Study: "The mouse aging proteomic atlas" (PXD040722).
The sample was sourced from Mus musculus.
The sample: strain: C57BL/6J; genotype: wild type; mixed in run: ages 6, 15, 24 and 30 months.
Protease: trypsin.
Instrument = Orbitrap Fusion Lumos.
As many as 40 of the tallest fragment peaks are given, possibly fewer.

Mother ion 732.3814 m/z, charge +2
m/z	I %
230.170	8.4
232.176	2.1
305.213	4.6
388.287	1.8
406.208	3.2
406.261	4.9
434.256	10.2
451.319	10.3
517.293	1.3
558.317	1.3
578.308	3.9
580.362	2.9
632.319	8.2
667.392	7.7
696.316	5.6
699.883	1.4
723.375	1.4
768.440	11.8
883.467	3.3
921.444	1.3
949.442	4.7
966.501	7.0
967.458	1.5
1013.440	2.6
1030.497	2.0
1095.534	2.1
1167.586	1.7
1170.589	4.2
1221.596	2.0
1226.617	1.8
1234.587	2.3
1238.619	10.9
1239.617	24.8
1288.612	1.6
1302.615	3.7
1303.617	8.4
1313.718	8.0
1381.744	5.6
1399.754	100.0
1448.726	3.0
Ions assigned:
* 451.319 = y1 +K(+304.21)
* 580.362 = y2 +E
* 667.392 = y3 +S
* 768.440 = y4 +T
* 883.467 = y5 +D
* 1030.497 = y6 +M(+15.99)
* 434.256 = b1 +(+304.21)-E
* 696.316 = b3 +M(+15.99)D
* 1013.440 = b6 +TSE
* 966.501 = y6-CH4SO
* 517.293 = b2-CH4SO
* 632.319 = b3-CH4SO
* 949.442 = b6-CH4SO
* 406.261 = a1
* 723.375 = p-H2O 2+
* 305.213 = cleaved tag
Leading candidate: (+304.21)-EM(+15.99)DTSEK(+304.21) (0.99)
Modifications: a TMTpro tag on the N-terminus, oxidation on M2 and a TMTpro tag on K7 | Elemental formula: C48[13C]14H104N10[15N]4O23S | Calculated monoisotopic mass: 1462.7471 Da | Precursor error: +0.8 ppm | Bond coverage: 6 of 6 | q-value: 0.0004 | Protein match: Protein phosphatase 1 regulatory subunit 12B (Ppp1r12b, Q8BG95) | Residues: 768-774 | Taxon: Mus musculus | Neutral mass: 1462.748 Da